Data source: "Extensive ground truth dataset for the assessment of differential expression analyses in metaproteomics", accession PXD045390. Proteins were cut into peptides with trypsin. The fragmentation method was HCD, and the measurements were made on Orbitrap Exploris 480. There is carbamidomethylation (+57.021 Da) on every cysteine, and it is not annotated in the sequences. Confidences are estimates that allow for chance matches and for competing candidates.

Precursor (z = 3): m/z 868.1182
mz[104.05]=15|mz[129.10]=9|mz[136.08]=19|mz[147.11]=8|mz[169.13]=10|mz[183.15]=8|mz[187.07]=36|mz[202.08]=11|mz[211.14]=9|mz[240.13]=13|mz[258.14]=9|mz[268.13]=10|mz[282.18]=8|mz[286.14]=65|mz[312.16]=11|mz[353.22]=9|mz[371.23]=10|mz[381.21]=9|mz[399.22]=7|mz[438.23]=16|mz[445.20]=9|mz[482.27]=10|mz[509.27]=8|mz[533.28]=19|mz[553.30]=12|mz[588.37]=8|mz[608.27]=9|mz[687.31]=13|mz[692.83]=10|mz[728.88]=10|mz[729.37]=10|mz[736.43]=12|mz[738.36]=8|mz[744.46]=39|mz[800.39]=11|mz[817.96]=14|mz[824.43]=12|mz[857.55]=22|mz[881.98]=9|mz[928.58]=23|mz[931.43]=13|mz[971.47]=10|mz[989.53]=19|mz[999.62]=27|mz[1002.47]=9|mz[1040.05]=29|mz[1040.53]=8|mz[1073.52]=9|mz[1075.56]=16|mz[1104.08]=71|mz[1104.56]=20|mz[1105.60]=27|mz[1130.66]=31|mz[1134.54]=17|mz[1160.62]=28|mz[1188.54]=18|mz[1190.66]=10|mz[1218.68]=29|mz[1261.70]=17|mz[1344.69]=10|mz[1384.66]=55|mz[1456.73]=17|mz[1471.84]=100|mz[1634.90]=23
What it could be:
* LRPDPGSTPLAIPVDAAMIYYEGR (very likely, 90%)
Molecular formula: C117H184N30O35S
Theoretical neutral mass: 2601.3261 Da
Mass error: +2.6 ppm
Explained intensity: 34%
Residues the ladder does not order: L1-D4, P5-T8, P9-A11, P13-V14, Y21-R24
Peak assignments: 104.05 (imm(M)), 136.08 (imm(Y)), 268.13 (internal STP-H2O), 282.18 (internal PLA), 286.14 (internal STP), 312.16 (internal PVD), 482.27 (b4), 509.27 (b10-NH3^2), 553.30 (b11^2), 687.31 (y5), 692.83 (y12^2), 800.39 (y6), 824.43 (b8), 931.43 (y7), 1002.47 (y8), 1040.05 (b20^2), 1073.52 (y9), 1105.60 (b11), 1188.54 (y10), 1218.68 (b12), 1384.66 (y12)